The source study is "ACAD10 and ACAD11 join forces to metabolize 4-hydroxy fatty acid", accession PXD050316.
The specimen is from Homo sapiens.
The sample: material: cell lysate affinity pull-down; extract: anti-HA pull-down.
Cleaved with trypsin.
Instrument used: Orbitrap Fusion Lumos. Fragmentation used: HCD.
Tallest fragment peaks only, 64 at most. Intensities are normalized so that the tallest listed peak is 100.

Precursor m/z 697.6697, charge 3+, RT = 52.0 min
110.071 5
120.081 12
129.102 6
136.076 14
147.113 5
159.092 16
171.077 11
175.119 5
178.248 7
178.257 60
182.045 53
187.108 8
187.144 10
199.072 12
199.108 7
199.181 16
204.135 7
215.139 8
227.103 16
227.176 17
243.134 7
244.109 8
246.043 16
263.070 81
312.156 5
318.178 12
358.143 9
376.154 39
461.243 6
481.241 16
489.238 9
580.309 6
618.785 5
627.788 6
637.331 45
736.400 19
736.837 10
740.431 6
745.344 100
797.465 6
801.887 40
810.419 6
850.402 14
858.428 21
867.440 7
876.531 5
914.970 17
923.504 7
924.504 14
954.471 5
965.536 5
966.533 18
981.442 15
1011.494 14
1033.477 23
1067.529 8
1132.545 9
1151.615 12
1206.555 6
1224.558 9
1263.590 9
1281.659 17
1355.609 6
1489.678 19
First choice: DM[Oxidation]IILPEMVGSMVGVYNGK, carrying a sodium ion in place of a proton (+21.982 Da) at an undetermined site
Est. probability: 0.90
Protein match: Small ribosomal subunit protein uS19 (RPS15, P62841)
Observed mass: 2089.987 Da
What each peak is:
110.071 5 ?
120.081 12 ?
129.102 6 y1-H2O
136.076 14 imm(Y)
147.113 5 y1
159.092 16 ?
171.077 11 ?
175.119 5 ?
178.248 7 ?
178.257 60 ?
182.045 53 ?
187.108 8 y2-NH3
187.144 10 ?
199.072 12 b2-CH4SO
199.108 7 ?
199.181 16 II-CO internal
204.135 7 y2
215.139 8 ?
227.103 16 ?
227.176 17 II internal
243.134 7 ?
244.109 8 ?
246.043 16 ?
263.070 81 b2
312.156 5 b3-CH4SO
318.178 12 y3
358.143 9 b3-H2O
376.154 39 b3
461.243 6 a4
481.241 16 y4
489.238 9 b4
580.309 6 y5
618.785 5 ?
627.788 6 ?
637.331 45 y6
736.400 19 y7
736.837 10 y14-NH3(2+)
740.431 6 ?
745.344 100 y14(2+)
797.465 6 ?
801.887 40 y15(2+)
810.419 6 ?
850.402 14 b7
858.428 21 y16(2+)
867.440 7 y8
876.531 5 ?
914.970 17 y17(2+)
923.504 7 ?
924.504 14 ?
954.471 5 y9
965.536 5 ?
966.533 18 ?
981.442 15 b8
1011.494 14 y10
1033.477 23 ?
1067.529 8 ?
1132.545 9 ?
1151.615 12 ?
1206.555 6 b11-H2O
1224.558 9 b11
1263.590 9 ?
1281.659 17 ?
1355.609 6 b12
1489.678 19 y14